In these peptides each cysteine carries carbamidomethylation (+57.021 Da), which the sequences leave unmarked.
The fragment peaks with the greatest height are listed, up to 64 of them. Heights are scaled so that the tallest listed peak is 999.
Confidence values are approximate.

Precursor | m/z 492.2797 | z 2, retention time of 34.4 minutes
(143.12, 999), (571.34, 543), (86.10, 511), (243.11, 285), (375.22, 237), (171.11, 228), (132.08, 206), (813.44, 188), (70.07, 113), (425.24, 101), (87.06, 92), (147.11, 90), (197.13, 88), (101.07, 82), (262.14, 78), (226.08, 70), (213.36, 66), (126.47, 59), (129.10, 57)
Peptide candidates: {"GINQPVLDK": "high"}
Modified residues: none
Elemental formula: C43H74N12O14
Monoisotopic mass: 982.5447 Da
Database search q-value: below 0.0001
Measured neutral mass: 982.545 Da
Residues whose order the peaks leave open: G1-I2, N3-Q4, P5-V6
Fragment ions: 70.07 (Imm-P), 86.10 (Imm-L/I), 87.06 (Imm-N), 101.07 (Imm-Q), 129.10 (y1-18), 143.12 (a2), 147.11 (y1), 171.11 (b2), 197.13 (int(PV)), 243.11 (int(NQ)), 262.14 (y2), 375.22 (y3), 425.24 (int(PVLD)), 571.34 (y5), 813.44 (y7)

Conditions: Sampled organism(s): Microbacterium sp. The enzyme used for digestion was trypsin. The experiment used Q Exactive HF as its mass spectrometer.